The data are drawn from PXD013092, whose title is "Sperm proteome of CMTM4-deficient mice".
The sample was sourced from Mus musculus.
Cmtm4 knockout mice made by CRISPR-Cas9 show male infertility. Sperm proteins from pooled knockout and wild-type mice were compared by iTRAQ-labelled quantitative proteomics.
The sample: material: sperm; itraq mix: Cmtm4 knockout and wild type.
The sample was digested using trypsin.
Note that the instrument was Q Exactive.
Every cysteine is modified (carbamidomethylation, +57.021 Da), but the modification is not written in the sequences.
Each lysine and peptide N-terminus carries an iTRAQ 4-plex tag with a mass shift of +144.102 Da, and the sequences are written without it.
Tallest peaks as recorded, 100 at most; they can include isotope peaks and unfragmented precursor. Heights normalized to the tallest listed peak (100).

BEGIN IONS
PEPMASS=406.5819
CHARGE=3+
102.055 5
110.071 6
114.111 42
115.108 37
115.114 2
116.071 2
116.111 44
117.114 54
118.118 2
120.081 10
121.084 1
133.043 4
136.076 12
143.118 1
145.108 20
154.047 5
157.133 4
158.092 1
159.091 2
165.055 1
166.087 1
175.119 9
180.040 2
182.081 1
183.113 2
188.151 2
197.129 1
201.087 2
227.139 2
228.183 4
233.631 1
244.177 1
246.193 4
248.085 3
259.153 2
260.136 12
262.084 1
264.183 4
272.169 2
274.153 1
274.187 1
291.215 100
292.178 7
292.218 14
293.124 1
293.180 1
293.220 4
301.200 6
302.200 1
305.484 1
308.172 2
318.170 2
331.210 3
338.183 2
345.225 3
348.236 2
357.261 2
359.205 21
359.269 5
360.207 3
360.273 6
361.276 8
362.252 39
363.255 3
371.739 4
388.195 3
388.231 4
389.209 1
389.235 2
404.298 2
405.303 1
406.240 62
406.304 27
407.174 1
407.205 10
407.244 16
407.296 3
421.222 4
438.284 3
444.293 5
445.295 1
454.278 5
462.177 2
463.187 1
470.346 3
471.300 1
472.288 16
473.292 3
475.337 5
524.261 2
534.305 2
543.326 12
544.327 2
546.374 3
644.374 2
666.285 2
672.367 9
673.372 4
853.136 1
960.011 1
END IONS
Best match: DVIAEAIAK
Certainty: firm
Modifications: only the fixed ones; Elemental formula: C49[13C]6H96N12[15N]2O16; Theoretical neutral mass: 1216.7271 Da; Error: -2.6 ppm; Bond coverage: 8 of 8; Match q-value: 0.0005; From protein: Adenylate kinase 7 (Ak7, Q9D2H2); Protein positions: 291-299; Precursor neutral mass: 1216.724 Da
Fragment annotation:
- y1 +K, 291.215
- y2 +A, 362.252
- y3 +I, 475.337
- y4 +A, 546.374
- b1 +D, 260.136
- b2 +V, 359.205
- b3 +I, 472.288
- b4 +A, 543.326
- b5 +E, 672.367
- y1-NH3, 274.187
- y2-NH3, 345.225
- b3-H2O, 454.278
- a2, 331.210
- a3, 444.293
- a5, 644.374
- AE internal, 201.087
- immonium E, 102.055
- cleaved tag, 145.108
- reporter ion, 114.111
- reporter ion, 115.108
- reporter ion, 115.114
- reporter ion, 116.111
- reporter ion, 117.114
- reporter ion M+1, 118.118
- y1 M+1, 292.218
- y1 M+2, 293.220
- b2 M+1, 360.207
- y2 M+1, 363.255
- a3 M+1, 445.295
- b3 M+1, 473.292
- b4 M+1, 544.327
- b5 M+1, 673.372